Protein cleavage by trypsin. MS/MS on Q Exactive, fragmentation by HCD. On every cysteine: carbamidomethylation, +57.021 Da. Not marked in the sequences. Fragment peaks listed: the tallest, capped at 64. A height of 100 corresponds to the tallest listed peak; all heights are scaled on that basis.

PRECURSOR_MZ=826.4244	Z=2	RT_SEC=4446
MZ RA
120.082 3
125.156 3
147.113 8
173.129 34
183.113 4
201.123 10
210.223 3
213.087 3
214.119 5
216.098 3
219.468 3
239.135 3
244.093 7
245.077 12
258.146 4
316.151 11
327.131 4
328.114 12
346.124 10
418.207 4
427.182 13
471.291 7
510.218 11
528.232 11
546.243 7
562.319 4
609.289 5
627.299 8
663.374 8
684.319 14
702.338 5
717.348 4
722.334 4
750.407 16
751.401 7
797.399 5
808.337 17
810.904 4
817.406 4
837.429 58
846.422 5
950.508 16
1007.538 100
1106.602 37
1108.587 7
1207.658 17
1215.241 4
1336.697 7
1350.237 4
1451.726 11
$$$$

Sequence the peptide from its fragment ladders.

Neutral precursor mass: 1650.834 Da, from m/z 826.4244 at charge 2+.

We read the y series from the C-terminus, starting from water plus a proton (19.018):
y1 147.113: +128.095 = K
y? 562.319: +415.206 = a gap of unknown composition
y? 663.374: +101.055 = T
y? 750.407: +87.033 = S
y? 837.429: +87.022 = S
y? 950.508: +113.079 = L/I
y? 1007.538: +57.030 = G
y? 1106.602: +99.064 = V
y? 1207.658: +101.056 = T
y? 1336.697: +129.039 = E
y? 1451.726: +115.029 = a mass that would fit D
How far from the last y ion to MH+? 200.12 = a gap consistent with L/I + S, or T + V

Beginning at a proton (1.007), read the b ions from the N-terminus:
b2 201.123: +200.116 = a gap consistent with L/I + S, or T + V
b3 316.151: +115.028 = a mass that would fit D
b5 546.243: +230.092 = a gap consistent with E + T, or M + V
b? 702.338: +156.095 = a gap consistent with R, or G + V

That gives <200.116><115.028>ETVGLSST<415.206>K; these steps do not settle the rest. Read L as L or I.

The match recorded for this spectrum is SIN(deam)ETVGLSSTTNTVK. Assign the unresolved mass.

- SI: calculated 200.116, observed 200.116
- N(deam): calculated 115.027, observed 115.028
- TNTV: calculated 415.207, observed 415.206
The peptide's calculated mass is 1650.831 Da.

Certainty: 99%
Assignments: 147.113: y(1), 173.129: a(2), 183.113: b(2)-18, 201.123: b(2), 216.098: internal TN, 245.077: internal N(deam)E, 258.146: internal TVG, 316.151: b(3), 328.114: internal N(deam)ET-18, 346.124: internal N(deam)ET, 427.182: b(4)-18, 528.232: b(5)-18, 546.243: b(5), 562.319: y(5), 627.299: b(6)-18, 663.374: y(6), 684.319: b(7)-18, 702.338: b(7), 717.348: y(14)-18(2+), 750.407: y(7), 797.399: b(8)-18, 817.406: parent-18(2+), 837.429: y(8), 950.508: y(9), 1007.538: y(10), 1106.602: y(11), 1207.658: y(12), 1336.697: y(13), 1451.726: y(14)